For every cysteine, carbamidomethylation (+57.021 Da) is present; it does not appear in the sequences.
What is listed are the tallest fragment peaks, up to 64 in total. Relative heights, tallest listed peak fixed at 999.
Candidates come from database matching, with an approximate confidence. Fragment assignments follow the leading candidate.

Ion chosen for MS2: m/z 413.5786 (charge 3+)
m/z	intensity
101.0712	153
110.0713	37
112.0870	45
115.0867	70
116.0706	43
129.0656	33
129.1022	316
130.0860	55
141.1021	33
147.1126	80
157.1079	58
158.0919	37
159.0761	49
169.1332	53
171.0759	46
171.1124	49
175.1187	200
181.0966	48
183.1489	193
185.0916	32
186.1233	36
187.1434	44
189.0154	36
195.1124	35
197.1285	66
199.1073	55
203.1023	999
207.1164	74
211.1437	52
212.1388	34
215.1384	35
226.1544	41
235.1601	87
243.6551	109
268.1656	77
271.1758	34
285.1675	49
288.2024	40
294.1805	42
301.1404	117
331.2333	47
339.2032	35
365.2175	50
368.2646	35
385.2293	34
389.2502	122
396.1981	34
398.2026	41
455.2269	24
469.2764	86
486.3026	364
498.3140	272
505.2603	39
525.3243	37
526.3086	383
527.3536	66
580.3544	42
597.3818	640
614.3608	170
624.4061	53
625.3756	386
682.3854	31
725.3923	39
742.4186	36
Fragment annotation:
175.1187	y1
288.2024	y2
389.2502	y3
486.3026	y4
243.6551	y4++
614.3608	y6
742.4186	y7
159.0761	b2
682.3854	b7
157.1079	y1-H2O
158.0919	y1-NH3
271.1758	y2-NH3
186.1233	y3-H2O++
469.2764	y4-NH3
725.3923	y7-NH3
339.2032	internal-PIQ
101.0712	imm. Q
112.0870	imm. R-NH3
Putative IDs: {"TGKPIQGAPTIR": 0.99}
Modified residues: none
Formula: C54H95N17O16
Calculated mass: 1237.7143 Da
Error: -0.2 ppm
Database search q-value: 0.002
Protein match: Insulin-like growth factor-binding protein 2 (Igfbp2, P47877)
Protein's organism: Mus musculus

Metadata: The sample was obtained from Mus musculus. The study used heparin affinity proteomics to identify heparin-binding proteins in pancreas and plasma of normal mice and mice with caerulein-induced acute pancreatitis. This dataset covers the heparin-bound fraction of plasma from normal mice and mice with acute pancreatitis. Proteins were subjected to digestion with trypsin. Acquisition instrument: Q Exactive.